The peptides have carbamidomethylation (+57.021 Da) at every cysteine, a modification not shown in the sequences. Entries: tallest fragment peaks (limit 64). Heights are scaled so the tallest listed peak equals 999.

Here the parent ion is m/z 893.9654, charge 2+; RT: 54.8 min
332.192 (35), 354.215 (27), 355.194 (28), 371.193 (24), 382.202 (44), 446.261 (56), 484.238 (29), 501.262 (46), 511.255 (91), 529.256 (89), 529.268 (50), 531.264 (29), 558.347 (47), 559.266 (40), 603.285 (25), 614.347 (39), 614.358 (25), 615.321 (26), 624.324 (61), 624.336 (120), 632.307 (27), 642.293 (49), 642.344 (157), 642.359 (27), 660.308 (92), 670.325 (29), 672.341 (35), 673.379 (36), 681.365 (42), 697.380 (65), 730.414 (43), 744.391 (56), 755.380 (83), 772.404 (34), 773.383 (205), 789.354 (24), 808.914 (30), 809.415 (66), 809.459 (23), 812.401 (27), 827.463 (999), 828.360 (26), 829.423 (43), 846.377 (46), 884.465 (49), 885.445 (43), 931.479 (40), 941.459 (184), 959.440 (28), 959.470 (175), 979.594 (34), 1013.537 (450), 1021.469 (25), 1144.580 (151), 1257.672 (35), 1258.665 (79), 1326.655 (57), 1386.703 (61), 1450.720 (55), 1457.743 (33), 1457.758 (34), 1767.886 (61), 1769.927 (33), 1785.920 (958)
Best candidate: LGTGAELMWPGNIIQ(deam)GK picked at isotope +1
Conf.: 35%
Close rivals: LGTGAELMWPGN(deam)IIQGK picked at isotope +1 (35%)
What each peak is under the best match:
332.192 35 ?
354.215 27 ?
355.194 28 ?
371.193 24 internal-GAEL
382.202 44 b5-H2O+
446.261 56 y4+
484.238 29 ?
501.262 46 ?
511.255 91 b6-H2O+
529.256 89 b6+
529.268 50 ?
531.264 29 ?
558.347 47 ?
559.266 40 ?
603.285 25 ?
614.347 39 a7+
614.358 25 ?
615.321 26 ?
624.324 61 ?
624.336 120 b7-H2O+
632.307 27 ?
642.293 49 ?
642.344 157 b7+
642.359 27 ?
660.308 92 ?
670.325 29 ?
672.341 35 ?
673.379 36 y6+
681.365 42 ?
697.380 65 ?
730.414 43 y7+
744.391 56 ?
755.380 83 b8-H2O+
772.404 34 ?
773.383 205 b8+
789.354 24 ?
808.914 30 ?
809.415 66 ?
809.459 23 ?
812.401 27 ?
827.463 999 y8+
828.360 26 ?
829.423 43 ?
846.377 46 ?
884.465 49 precursor-H2O++
885.445 43 ?
931.479 40 ?
941.459 184 b9-H2O+
959.440 28 ?
959.470 175 b9+
979.594 34 ?
1013.537 450 y9+
1021.469 25 ?
1144.580 151 y10+
1257.672 35 y11+
1258.665 79 y11+ iso1
1326.655 57 ?
1386.703 61 y12+
1450.720 55 ?
1457.743 33 y13+
1457.758 34 ?
1767.886 61 ?
1769.927 33 ?
1785.920 958 precursor+

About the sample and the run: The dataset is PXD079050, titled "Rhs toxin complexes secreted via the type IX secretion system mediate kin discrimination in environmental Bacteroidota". Taxonomy: Chryseobacterium nematophagum. Protein digestion was performed with trypsin. For these measurements the instrument was timsTOF HT.